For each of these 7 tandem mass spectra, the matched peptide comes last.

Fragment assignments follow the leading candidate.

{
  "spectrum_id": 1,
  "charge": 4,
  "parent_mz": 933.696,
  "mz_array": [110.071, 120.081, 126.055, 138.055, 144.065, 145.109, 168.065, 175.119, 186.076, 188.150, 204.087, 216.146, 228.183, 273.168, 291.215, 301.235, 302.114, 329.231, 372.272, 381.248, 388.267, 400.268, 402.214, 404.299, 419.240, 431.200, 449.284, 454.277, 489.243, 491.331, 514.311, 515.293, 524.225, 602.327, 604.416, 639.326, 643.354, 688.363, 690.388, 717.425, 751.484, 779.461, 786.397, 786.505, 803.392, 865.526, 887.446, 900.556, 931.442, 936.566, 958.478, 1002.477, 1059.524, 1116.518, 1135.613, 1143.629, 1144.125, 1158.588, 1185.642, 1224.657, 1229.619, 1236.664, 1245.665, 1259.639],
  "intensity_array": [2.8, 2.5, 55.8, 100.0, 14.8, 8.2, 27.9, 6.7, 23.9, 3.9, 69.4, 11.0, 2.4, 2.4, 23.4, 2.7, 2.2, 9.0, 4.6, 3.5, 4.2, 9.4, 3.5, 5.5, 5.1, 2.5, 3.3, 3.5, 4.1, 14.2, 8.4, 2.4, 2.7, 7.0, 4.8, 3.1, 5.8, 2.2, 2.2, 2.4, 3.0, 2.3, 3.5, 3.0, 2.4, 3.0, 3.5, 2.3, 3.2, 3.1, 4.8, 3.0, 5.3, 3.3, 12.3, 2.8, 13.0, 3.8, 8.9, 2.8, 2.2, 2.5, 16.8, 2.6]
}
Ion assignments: 138.055 = oxonium HexNAc fragment, 204.087 = oxonium HexNAc, 168.065 = oxonium HexNAc-2H2O, 186.076 = oxonium HexNAc-H2O, 1245.665 = Y1^2+, 144.065 = oxonium HexNAc fragment, 1144.125 = Y0^2+, 400.268 = b_3, 514.311 = b_4, 145.109 = whole tag, 175.119 = y_1, 1059.524 = y_9, 419.240 = y_3, 958.478 = y_8, 372.272 = a_3, 1158.588 = y_10, 786.397 = y_6, 402.214 = y_3-NH3, 887.446 = y_7, 639.326 = y_5, 786.505 = b_5, 1259.639 = y_11, 120.081 = imm(F), 900.556 = b_6
Proposed peptide: [iTRAQ4plex]-VGVNK[iTRAQ4plex]NQTVTATFGYPFR carrying about 1445 Da of N-glycan of unsettled composition
Confidence: good

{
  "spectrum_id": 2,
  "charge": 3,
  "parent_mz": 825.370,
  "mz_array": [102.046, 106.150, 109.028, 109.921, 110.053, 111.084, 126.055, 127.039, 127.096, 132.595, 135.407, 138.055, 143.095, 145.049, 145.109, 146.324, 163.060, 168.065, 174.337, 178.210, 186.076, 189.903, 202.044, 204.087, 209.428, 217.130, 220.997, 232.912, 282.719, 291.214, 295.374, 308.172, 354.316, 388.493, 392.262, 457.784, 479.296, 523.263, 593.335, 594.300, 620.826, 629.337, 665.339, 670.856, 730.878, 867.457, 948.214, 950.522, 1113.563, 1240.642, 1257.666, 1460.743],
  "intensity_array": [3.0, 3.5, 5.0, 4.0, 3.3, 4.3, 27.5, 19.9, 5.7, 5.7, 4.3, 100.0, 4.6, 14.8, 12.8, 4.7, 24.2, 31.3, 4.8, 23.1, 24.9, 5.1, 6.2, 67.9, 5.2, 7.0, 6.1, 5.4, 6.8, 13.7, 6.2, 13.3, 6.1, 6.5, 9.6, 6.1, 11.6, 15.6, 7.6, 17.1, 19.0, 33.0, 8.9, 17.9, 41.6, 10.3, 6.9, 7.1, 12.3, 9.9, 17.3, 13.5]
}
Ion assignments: 138.055 = oxonium HexNAc fragment, 204.087 = oxonium HexNAc, 730.878 = Y1^2+, 629.337 = Y0^2+, 168.065 = oxonium HexNAc-2H2O, 186.076 = oxonium HexNAc-H2O, 1257.666 = Y0, 594.300 = b_4, 523.263 = b_3, 291.214 = y_1, 1460.743 = Y1, 308.172 = b_1, 145.109 = whole tag, 479.296 = y_3, 392.262 = y_2, 665.339 = b_5, 593.335 = y_4
Proposed peptide: [iTRAQ4plex]-YSQAAN[Glycan:HexNAc2Hex5]STK[iTRAQ4plex]
Confidence: good
Theoretical neutral mass: 2473.0833 Da | Bonds covered: 7 of 8 | Order not fixed by the main ion series: S2-Q3

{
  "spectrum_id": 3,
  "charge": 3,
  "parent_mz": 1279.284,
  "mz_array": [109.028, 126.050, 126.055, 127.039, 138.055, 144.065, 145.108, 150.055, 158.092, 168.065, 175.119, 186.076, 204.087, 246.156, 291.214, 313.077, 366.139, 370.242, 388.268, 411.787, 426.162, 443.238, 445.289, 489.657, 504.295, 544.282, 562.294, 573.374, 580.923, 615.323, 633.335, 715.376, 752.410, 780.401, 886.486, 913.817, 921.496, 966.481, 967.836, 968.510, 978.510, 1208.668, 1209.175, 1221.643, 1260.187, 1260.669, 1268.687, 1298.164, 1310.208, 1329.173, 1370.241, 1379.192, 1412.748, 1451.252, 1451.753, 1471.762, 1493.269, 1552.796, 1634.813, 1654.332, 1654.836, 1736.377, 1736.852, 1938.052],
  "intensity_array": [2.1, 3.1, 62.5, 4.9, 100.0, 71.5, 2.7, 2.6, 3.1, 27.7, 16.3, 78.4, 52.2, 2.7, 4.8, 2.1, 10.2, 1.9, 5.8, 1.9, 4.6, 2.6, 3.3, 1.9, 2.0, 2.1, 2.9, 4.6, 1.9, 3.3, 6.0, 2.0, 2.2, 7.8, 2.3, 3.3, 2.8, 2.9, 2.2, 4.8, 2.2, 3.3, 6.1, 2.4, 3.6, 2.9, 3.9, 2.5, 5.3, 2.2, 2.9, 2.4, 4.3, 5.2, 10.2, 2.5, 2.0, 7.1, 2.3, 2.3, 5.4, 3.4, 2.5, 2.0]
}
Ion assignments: 138.055 = oxonium HexNAc fragment, 186.076 = oxonium HexNAc-H2O, 144.065 = oxonium HexNAc fragment, 204.087 = oxonium HexNAc, 168.065 = oxonium HexNAc-2H2O, 175.119 = y_1, 366.139 = oxonium HexHexNAc, 1451.753 = Y3^2+ isotope, 780.401 = b_6, 633.335 = b_5, 1451.252 = Y3^2+, 573.374 = y_5, 1268.687 = Y1^2+, 615.323 = b_5-H2O, 913.817 = Y2^3+, 158.092 = y_1-NH3, 966.481 = b_7, 1370.241 = Y2^2+, 562.294 = b_4, 246.156 = b_1, 145.108 = whole tag, 443.238 = b_3-H2O, 886.486 = y_15^2+, 752.410 = a_6, 967.836 = Y3^3+, 544.282 = b_4-H2O, 370.242 = y_3-NH3
Proposed peptide: [iTRAQ4plex]-TQSTAFWSIRPNN[Glycan:HexNAc5Hex3]ISVVLR at M+1
Confidence: good
Theoretical neutral mass: 3833.8327 Da | Bonds covered: 7 of 18 | Order not fixed by the main ion series: Q2-T4, S8-I14, S15-L18

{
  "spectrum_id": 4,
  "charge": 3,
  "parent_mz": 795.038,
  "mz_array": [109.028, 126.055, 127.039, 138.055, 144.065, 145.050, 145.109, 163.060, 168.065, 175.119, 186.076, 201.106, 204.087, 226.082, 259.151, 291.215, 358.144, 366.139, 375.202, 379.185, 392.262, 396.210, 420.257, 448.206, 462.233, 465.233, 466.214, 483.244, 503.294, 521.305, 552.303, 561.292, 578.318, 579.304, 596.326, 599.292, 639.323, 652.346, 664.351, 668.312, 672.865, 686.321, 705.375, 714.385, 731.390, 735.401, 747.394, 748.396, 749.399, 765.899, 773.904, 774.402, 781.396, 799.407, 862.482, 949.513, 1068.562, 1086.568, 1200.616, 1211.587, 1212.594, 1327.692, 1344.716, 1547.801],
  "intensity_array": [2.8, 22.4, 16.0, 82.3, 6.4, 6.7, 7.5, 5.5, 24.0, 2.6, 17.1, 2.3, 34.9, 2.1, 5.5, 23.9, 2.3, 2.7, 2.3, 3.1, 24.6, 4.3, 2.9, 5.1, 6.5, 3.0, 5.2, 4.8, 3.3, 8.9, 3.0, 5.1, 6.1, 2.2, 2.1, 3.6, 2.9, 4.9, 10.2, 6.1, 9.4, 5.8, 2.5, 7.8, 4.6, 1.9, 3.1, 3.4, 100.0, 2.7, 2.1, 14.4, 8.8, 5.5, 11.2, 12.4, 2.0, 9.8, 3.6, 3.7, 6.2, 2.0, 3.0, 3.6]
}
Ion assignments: 749.399 = y_5, 138.055 = oxonium HexNAc fragment, 204.087 = oxonium HexNAc, 392.262 = y_2, 168.065 = oxonium HexNAc-2H2O, 291.215 = y_1, 186.076 = oxonium HexNAc-H2O, 774.402 = Y1^2+, 949.513 = y_7, 862.482 = y_6, 1086.568 = y_8, 672.865 = Y0^2+, 521.305 = y_3, 145.109 = whole tag, 144.065 = oxonium HexNAc fragment, 578.318 = b_4-H2O, 259.151 = b_1, 466.214 = b_3-NH3, 652.346 = y_4, 483.244 = b_3, 731.390 = y_5-H2O, 396.210 = b_2, 1547.801 = Y1, 503.294 = y_3-H2O, 379.185 = b_2-NH3, 465.233 = b_3-H2O, 1344.716 = Y0, 366.139 = oxonium HexHexNAc, 358.144 = PME internal, 375.202 = y_5^2+, 579.304 = b_4-NH3, 596.326 = b_4, 1068.562 = y_8-H2O
Proposed peptide: [iTRAQ4plex]-NHSIPMETK[iTRAQ4plex], glycosylated (about 1038 Da of glycan, composition uncertain)
Confidence: good

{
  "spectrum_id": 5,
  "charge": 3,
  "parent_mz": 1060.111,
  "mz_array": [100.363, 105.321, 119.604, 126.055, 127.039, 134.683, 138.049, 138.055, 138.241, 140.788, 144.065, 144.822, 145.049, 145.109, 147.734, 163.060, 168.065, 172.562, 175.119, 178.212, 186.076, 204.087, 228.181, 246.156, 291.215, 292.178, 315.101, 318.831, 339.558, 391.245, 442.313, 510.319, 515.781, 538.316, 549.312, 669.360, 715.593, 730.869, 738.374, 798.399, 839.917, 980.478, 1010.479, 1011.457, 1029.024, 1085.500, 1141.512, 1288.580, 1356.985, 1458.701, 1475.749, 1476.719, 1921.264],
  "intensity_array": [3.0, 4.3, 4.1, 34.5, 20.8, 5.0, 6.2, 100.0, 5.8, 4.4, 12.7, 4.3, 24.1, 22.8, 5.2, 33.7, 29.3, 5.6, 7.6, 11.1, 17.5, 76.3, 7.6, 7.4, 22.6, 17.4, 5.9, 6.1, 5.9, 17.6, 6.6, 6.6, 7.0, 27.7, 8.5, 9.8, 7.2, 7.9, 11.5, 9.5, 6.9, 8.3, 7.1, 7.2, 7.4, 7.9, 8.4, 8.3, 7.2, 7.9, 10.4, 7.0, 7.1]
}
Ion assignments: 138.055 = oxonium HexNAc fragment, 204.087 = oxonium HexNAc, 168.065 = oxonium HexNAc-2H2O, 538.316 = b_3, 145.109 = whole tag, 291.215 = y_1, 391.245 = b_2, 186.076 = oxonium HexNAc-H2O, 292.178 = b_1, 144.065 = oxonium HexNAc fragment, 738.374 = Y0^2+, 1475.749 = Y0, 669.360 = b_4, 798.399 = b_5, 549.312 = y_4, 1085.500 = y_8, 839.917 = Y1^2+, 510.319 = a_3
Proposed peptide: [iTRAQ4plex]-FVFMEEGSN[Glycan:HexNAc2Hex8]K[iTRAQ4plex]
Confidence: good
Theoretical neutral mass: 3177.3183 Da | Bonds covered: 7 of 9 | Order not fixed by the main ion series: G7-N9

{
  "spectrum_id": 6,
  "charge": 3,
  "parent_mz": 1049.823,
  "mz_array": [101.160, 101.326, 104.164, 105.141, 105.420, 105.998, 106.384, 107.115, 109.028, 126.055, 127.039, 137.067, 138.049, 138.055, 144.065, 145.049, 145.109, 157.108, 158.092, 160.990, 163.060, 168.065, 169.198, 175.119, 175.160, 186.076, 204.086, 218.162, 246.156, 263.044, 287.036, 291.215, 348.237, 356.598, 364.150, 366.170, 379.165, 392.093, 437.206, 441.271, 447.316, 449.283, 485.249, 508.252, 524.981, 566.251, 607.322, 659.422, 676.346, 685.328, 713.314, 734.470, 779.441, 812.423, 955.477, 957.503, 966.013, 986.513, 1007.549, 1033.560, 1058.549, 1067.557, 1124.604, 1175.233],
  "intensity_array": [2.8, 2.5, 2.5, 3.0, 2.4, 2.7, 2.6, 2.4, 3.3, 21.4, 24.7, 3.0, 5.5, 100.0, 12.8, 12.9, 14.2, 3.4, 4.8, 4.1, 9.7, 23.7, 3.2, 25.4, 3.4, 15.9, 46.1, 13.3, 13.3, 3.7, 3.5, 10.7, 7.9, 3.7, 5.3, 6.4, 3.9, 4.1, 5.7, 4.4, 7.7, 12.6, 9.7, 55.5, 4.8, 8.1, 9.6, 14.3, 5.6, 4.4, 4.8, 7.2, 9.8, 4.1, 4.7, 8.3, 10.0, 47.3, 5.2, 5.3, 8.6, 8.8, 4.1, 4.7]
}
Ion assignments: 138.055 = oxonium HexNAc fragment, 508.252 = b_3, 204.086 = oxonium HexNAc, 175.119 = y_1, 168.065 = oxonium HexNAc-2H2O, 186.076 = oxonium HexNAc-H2O, 145.109 = whole tag, 246.156 = b_1, 218.162 = a_1, 144.065 = oxonium HexNAc fragment, 966.013 = Y0^2+, 607.322 = b_4, 1067.557 = Y1^2+, 447.316 = y_2, 734.470 = y_5, 676.346 = b_5-H2O, 158.092 = y_1-NH3, 157.108 = y_1-H2O
Proposed peptide: [iTRAQ4plex]-TFDVSNFQN[Glycan:HexNAc2Hex5]SSIK[iTRAQ4plex]R
Confidence: good
Theoretical neutral mass: 3146.4381 Da | Bonds covered: 6 of 13 | Order not fixed by the main ion series: F2-D3, S5-N9, S10-I12

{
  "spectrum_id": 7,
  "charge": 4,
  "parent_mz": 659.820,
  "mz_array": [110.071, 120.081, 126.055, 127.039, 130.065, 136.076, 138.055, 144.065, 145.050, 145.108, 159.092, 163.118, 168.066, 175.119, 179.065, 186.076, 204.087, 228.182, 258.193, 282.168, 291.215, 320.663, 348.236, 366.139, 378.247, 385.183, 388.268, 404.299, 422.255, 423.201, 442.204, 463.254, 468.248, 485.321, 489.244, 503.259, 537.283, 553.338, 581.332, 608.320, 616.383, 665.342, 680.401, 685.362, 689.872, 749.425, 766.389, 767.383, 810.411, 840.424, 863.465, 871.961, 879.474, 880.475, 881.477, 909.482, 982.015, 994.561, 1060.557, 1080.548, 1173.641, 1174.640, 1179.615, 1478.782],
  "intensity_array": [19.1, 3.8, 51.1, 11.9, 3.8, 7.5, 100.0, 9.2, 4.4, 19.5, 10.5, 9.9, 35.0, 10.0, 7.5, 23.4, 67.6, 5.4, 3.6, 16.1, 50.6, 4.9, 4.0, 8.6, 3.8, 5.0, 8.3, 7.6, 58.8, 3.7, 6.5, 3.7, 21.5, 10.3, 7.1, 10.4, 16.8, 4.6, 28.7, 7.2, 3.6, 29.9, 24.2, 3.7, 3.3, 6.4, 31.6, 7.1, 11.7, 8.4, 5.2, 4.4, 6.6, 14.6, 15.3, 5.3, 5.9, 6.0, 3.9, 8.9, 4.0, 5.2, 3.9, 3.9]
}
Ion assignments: 138.055 = oxonium HexNAc fragment, 204.087 = oxonium HexNAc, 422.255 = y_2, 291.215 = y_1, 168.066 = oxonium HexNAc-2H2O, 766.389 = y_6, 665.342 = y_5, 581.332 = b_3, 680.401 = b_4, 186.076 = oxonium HexNAc-H2O, 468.248 = b_2, 145.108 = whole tag, 110.071 = imm(H), 537.283 = y_3, 282.168 = b_1, 881.477 = b_6, 880.475 = Y0^2+, 159.092 = imm(W), 144.065 = oxonium HexNAc fragment, 1080.548 = y_9, 366.139 = oxonium HexHexNAc, 608.320 = y_4, 879.474 = y_7, 749.425 = b_5-H2O, 994.561 = b_7, 982.015 = Y1^2+, 863.465 = b_6-H2O, 553.338 = a_3, 1179.615 = y_10, 1478.782 = y_12
Proposed peptide: [iTRAQ4plex]-HWLVSNITGADMK[iTRAQ4plex] plus an N-glycan near 876 Da; its composition is open
Confidence: good

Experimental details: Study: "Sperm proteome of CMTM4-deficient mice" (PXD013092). Sample from Mus musculus. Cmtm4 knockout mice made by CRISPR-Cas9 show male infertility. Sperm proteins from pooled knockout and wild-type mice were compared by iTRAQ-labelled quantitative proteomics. Sample details: material: sperm; itraq mix: Cmtm4 knockout and wild type. The protein sample was treated with trypsin for digestion. Mass spectrometer used: Q Exactive.